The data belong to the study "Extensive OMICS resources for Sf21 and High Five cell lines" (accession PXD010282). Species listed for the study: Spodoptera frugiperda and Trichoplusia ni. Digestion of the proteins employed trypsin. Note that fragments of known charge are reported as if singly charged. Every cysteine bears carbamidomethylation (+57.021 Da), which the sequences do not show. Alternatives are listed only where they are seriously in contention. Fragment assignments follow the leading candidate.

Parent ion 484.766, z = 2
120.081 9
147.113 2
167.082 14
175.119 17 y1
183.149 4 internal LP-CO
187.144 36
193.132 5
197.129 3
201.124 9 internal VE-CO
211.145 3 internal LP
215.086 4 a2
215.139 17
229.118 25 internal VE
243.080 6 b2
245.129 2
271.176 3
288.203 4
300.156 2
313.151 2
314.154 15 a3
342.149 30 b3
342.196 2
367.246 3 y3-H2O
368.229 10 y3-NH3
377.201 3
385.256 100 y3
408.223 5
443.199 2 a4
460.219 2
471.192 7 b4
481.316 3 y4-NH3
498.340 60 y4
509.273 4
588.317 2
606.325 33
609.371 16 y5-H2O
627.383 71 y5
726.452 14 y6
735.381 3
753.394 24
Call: (-17.03)-QMVELLPR (70%)